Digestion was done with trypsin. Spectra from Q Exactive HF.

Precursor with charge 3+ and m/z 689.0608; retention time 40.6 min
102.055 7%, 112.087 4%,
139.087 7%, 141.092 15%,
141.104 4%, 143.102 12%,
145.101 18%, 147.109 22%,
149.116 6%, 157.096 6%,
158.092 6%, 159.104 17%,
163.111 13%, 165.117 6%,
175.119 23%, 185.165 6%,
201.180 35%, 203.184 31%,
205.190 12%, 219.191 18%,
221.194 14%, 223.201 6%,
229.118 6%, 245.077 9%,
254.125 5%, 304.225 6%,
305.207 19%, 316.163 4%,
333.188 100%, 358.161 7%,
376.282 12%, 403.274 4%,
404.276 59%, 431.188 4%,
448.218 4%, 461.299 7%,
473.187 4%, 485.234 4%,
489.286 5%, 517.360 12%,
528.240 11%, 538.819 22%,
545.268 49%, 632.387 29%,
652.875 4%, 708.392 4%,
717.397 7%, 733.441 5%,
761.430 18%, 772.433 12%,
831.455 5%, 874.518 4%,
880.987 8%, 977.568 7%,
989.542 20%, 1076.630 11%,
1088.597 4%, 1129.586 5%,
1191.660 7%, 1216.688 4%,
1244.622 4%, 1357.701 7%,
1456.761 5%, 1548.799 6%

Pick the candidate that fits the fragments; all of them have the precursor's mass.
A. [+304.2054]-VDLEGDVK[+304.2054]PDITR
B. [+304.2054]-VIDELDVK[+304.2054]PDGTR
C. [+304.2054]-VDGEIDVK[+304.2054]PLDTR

Select B ([+304.2054]-VIDELDVK[+304.2054]PDGTR).

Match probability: 99%
Ion assignments:
* 333.188 = y3
* 404.276 = b1
* 545.268 = y5
* 632.387 = b3
* 175.119 = y1
* 538.819 = y7++
* 989.542 = b6
* 761.430 = b4
* 517.360 = b2
* 376.282 = a1
* 528.240 = y5-NH3
* 1076.630 = y7
* 245.077 = internal DE
* 717.397 = y10++
* 977.568 = y6
* 1191.660 = y8
* 102.055 = imm. E
* 358.161 = internal IDE
* 1548.799 = y11
* 229.118 = internal ID
* 158.092 = y1-NH3
* 831.455 = y12++
* 733.441 = a4
* 489.286 = y6++
* 652.875 = y9++
* 874.518 = b5
* 708.392 = y10-H2O++
* 473.187 = internal DELD
* 112.087 = imm. R-NH3
* 1088.597 = b7
* 448.218 = y4
* 431.188 = y4-NH3
* 316.163 = y3-NH3